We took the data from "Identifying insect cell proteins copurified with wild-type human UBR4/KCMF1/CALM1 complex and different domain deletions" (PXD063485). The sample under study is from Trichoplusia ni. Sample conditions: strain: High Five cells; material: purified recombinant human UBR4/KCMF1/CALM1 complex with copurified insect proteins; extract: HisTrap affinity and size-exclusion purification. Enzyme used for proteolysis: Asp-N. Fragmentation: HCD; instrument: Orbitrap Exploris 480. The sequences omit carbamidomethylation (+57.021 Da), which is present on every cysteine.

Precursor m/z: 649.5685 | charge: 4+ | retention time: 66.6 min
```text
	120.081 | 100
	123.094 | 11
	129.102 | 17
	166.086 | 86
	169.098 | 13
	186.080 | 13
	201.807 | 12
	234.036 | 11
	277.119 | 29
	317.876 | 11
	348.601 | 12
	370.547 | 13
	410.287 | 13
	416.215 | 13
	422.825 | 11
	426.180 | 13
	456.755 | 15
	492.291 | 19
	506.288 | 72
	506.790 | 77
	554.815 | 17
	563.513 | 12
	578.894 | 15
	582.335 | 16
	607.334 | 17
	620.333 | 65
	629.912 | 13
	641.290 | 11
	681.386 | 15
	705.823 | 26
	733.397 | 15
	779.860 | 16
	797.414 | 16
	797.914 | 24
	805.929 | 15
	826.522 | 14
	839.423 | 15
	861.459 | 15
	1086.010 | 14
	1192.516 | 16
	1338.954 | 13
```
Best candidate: DRRKSTPAVPMPQEKFSSEEEF - 90%
Modified residues: none
Intensity explained: 56%
From protein: Uncharacterized protein LOC113495061 isoform X1 (LOC113495061, A0A7E5VME9)
Observed mass: 2594.245 Da
Stretches of unproven order: D1-A8, P12-E14, F16-E21
Peaks accounted for:
120.081,F immonium
166.086,y1
169.098,internal-PA
277.119,y2-H2O
456.755,b8²⁺
506.288,b9²⁺
506.790,b9²⁺ 13C
554.815,b10²⁺
620.333,b11²⁺
797.414,b14²⁺
797.914,b14²⁺ 13C
861.459,b15²⁺